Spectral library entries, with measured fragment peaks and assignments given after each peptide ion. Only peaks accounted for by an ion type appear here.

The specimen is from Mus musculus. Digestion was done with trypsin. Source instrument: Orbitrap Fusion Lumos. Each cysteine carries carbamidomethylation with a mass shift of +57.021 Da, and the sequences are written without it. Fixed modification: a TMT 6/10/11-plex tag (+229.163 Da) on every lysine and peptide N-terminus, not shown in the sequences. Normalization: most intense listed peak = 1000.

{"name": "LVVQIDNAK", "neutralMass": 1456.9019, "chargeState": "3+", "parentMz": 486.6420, "peaks": [[442.323,1000,"b2"],[541.392,805,"b3"],[343.255,418,"b1"],[230.171,391,"cleaved tag"],[376.277,370,"y1"],[669.451,298,"b4"],[561.357,203,"y3"],[447.314,197,"y2"],[676.384,156,"y4"],[315.260,119,"a1"],[414.329,107,"a2"],[659.358,95,"y4-NH3"],[513.397,88,"a3"],[641.457,74,"a4"],[544.330,60,"y3-NH3"],[230.078,36,"internal-DN"],[789.468,33,"y5"],[772.442,23,"y5-NH3"],[229.119,23,"internal-ID"]]}
Confidence in the match: 0.90

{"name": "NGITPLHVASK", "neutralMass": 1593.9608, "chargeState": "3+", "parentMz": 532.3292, "peaks": [[534.346,1000,"y3"],[615.367,723,"b4"],[825.504,690,"b6"],[230.171,599,"cleaved tag"],[633.414,537,"y4"],[797.510,369,"a6"],[514.320,359,"b3"],[463.309,326,"y2"],[376.277,301,"y1"],[597.357,256,"b4-H2O"],[401.235,195,"b2"],[209.140,184,"internal-HV-CO"],[486.325,154,"a3"],[770.474,111,"y5"],[237.135,104,"internal-HV"],[385.741,68,"y5^2"],[694.409,67,"b5-H2O"],[481.785,65,"b7^2"],[344.214,62,"b1"],[587.373,56,"a4"],[712.420,53,"b5"]]}
Confidence in the match: 0.99

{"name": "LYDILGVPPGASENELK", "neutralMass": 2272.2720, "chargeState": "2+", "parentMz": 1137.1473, "peaks": [[621.346,1000,"b3"],[230.171,545,"cleaved tag"],[904.536,298,"b6"],[343.255,230,"b1"],[734.430,201,"b4"],[376.277,192,"y1"],[847.514,175,"b5"],[1270.685,140,"y10"],[315.260,128,"a1"],[489.361,106,"y2"],[1173.632,91,"y9"],[506.319,81,"b2"],[706.435,55,"a4"],[732.447,54,"y4"],[1076.578,49,"y8"],[618.404,48,"y3"],[975.608,46,"a7"],[948.521,46,"y6"],[478.324,41,"a2"],[155.082,38,"internal-PG"],[323.173,30,"internal-PPGA"],[136.076,29,"imm Y"],[819.518,28,"a5"],[226.119,27,"internal-PGA"],[539.245,27,"internal-PPGASE"],[1003.602,26,"b7"]]}
Confidence in the match: 0.99